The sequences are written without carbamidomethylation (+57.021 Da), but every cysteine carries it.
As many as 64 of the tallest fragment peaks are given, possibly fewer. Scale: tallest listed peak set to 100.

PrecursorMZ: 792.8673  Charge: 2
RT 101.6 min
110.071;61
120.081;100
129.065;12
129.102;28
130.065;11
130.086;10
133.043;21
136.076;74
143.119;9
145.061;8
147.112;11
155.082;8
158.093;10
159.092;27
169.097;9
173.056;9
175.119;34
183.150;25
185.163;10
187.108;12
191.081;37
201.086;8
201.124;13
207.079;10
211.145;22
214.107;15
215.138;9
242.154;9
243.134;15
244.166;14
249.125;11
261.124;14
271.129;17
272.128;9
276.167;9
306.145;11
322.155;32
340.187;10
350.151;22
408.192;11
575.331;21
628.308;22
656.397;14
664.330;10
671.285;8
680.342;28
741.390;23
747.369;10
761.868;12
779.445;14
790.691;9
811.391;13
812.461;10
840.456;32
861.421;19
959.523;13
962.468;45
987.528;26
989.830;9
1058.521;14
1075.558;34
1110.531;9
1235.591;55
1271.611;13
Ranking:
1) YWCLTNGDTLWR (99%)
Mods: only the fixed ones; Chemical formula: C72H101N19O20S; Explained intensity: 34%; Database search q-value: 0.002; Precursor neutral mass: 1583.720 Da
Annotated peaks: 133.04 (imm. C(cam)) | 136.08 (imm. Y) | 158.09 (y1-NH3) | 159.09 (imm. W) | 175.12 (y1) | 322.16 (a2) | 350.15 (b2) | 575.33 (y4) | 747.37 (y6) | 861.42 (y7) | 962.47 (y8) | 1058.52 (y9-NH3) | 1075.56 (y9) | 1235.59 (y10)

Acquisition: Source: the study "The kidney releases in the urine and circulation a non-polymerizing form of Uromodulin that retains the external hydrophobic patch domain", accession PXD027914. The sample analysed here came from Homo sapiens. Sample details: material: urine; method: Orbitrap Exploris 480, FAIMS 3 compensation voltages, 180 min gradient. Digestion: trypsin. Precursors were fragmented using HCD.